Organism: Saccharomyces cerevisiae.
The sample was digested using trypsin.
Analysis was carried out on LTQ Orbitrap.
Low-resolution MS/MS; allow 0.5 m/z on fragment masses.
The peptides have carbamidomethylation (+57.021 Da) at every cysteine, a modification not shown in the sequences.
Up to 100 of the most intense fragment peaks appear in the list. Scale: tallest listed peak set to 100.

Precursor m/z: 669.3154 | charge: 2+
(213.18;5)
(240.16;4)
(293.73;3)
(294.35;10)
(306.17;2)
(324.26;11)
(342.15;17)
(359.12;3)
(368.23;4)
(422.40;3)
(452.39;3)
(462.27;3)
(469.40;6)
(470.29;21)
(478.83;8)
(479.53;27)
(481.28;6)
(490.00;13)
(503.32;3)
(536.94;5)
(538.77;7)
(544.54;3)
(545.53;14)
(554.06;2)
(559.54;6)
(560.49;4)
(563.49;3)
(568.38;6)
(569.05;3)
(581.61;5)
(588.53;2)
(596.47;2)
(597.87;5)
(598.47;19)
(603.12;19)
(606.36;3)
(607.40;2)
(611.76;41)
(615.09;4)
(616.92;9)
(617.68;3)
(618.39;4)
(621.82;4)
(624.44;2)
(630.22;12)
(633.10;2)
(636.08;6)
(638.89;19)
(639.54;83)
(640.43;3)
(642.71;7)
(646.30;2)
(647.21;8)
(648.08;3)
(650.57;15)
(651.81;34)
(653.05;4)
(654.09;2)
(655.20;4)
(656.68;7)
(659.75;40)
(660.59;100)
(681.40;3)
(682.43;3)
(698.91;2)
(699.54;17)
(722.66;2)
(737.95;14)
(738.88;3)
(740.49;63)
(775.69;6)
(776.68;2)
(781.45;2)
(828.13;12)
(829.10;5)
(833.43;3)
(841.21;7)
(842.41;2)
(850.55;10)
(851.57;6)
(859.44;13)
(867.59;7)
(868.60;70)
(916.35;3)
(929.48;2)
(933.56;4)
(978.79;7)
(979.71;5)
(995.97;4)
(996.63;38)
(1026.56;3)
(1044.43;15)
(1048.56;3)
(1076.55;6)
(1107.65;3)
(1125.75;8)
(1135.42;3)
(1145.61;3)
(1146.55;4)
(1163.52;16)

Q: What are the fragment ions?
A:
  294.35 y2
  422.40 y3
  479.53 y4
  639.54 y5
  740.49 y6
  868.60 y7
  996.63 y8
  1125.75 y9
  611.76 y10^2
  213.18 b2
  342.15 b3
  470.29 b4
  598.47 b5
  699.54 b6
  859.44 b7
  916.35 b8
  1044.43 b9
  850.55 y7-18
  490.00 y8-18^2
  1107.65 y9-18
  603.12 y10-18^2
  324.26 b3-18
  452.39 b4-18
  681.40 b6-18
  1026.56 b9-18
  660.59 p-18^2
  640.43 y5 iso1

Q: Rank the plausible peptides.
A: DPEQQTCGQLR(+6.02)
Assignment confidence: near certain

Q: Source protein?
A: Cell division control protein 1 (CDC1, P40986), residues 265 to 275.